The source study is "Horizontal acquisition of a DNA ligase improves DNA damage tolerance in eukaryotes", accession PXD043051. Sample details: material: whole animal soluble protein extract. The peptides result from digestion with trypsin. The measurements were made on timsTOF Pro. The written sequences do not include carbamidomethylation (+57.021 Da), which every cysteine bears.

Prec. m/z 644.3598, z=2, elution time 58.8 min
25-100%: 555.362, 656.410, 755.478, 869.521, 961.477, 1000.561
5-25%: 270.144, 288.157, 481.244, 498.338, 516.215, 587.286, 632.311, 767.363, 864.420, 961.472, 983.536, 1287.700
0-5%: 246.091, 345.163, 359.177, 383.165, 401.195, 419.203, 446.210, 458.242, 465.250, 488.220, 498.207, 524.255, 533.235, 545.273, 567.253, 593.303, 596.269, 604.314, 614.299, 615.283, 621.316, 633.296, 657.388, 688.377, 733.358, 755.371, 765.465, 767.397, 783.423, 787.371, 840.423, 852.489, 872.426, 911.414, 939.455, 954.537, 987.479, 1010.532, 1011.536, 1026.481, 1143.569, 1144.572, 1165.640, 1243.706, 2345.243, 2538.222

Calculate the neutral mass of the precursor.
1286.705 Da, i.e. (m/z − 1.00728) × 2.

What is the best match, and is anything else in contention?
1. SSIMNVTGPLIR	99%

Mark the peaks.
y4 498.338, y5 555.362, y6 656.410, y7 755.478, y8 869.521, y9 1000.561, b3 288.157, b4 419.203, b5 533.235, b6 632.311, b7 733.358, y8-17 852.489, y9-17 983.536, b3-18 270.144, b5-17 516.215, b6-18 614.299, b6-17 615.283, a6 604.314, int MN 246.091, int IMN 359.177, int SIMN 446.210, int IMNV 458.242

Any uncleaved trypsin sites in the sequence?
Zero missed sites.

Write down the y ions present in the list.
y4, y5, y6, y7, y8 and y9.

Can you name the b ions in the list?
b3, b4, b5, b6 and b7.

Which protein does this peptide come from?
TOG domain-containing protein (EDS130_LOCUS5342, A0A813TDH6, Adineta ricciae), residues 2305 to 2316 (not unique: other genes encoding it, 10).